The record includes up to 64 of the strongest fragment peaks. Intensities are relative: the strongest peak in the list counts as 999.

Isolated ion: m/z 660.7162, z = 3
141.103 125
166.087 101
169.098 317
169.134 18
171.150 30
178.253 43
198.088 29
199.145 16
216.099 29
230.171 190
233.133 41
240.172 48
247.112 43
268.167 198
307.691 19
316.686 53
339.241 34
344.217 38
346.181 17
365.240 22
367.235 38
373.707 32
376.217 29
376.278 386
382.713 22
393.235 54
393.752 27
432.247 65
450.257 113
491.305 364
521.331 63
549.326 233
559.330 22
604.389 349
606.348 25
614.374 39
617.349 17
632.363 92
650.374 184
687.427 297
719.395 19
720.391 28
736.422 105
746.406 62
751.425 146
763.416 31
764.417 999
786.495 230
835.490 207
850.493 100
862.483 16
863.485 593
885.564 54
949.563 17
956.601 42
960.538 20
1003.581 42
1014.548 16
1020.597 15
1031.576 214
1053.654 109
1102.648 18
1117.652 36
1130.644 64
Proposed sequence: (tmt)-YGVTNVPAVVM(ox)LDK(tmt)
Match probability: 0.99
Could also be: none
Chemical formula: C84[13C]8H152N18[15N]2O25S; Calculated monoisotopic mass: 1979.1167 Da; Mass error: +5.1 ppm; Bond coverage: 13 of 13; From protein: FAD-dependent pyridine nucleotide-disulphide oxidoreductase (Dhaf_0851, B8FX28); Protein positions: 370-383; Protein's organism: Desulfitobacterium hafniense; Order not fixed by the main ion series: none
Peak assignments:
141.103 → int(PA-CO)
169.098 → int(PA)
171.150 → int(VV-CO)
198.088 → int(TN-H2O)
199.145 → int(VV)
216.099 → int(TN)
230.171 → cleaved tag
247.112 → int(VM(ox))
268.167 → int(VPA)
344.217 → y4-CH4SO++
346.181 → int(VVM(ox))
365.240 → a1
367.235 → int(VPAV)
376.217 → y4++
376.278 → y1
393.235 → b1
432.247 → b2-H2O
450.257 → b2
491.305 → y2
521.331 → a3
549.326 → b3
559.330 → y8++
604.389 → y3
632.363 → b4-H2O
650.374 → b4
687.427 → y4-CH4SO
736.422 → a5
746.406 → b5-H2O
751.425 → y4
764.417 → b5
786.495 → y5-CH4SO
835.490 → a6
850.493 → y5
863.485 → b6
885.564 → y6-CH4SO
949.563 → y6
956.601 → y7-CH4SO
960.538 → b7
1003.581 → y7-NH3
1014.548 → b8-NH3
1020.597 → y7
1031.576 → b8
1053.654 → y8-CH4SO
1102.648 → a9
1117.652 → y8
1130.644 → b9

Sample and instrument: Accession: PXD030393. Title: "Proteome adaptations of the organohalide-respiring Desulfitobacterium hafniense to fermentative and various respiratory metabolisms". Taxon: Desulfitobacterium hafniense DCB-2. Sample details: strain: DCB-2; material: cells; extract: OFF-Gel peptide fraction; fraction: 04. The proteins had been digested by trypsin. Spectra were recorded on Orbitrap Fusion Lumos using HCD fragmentation.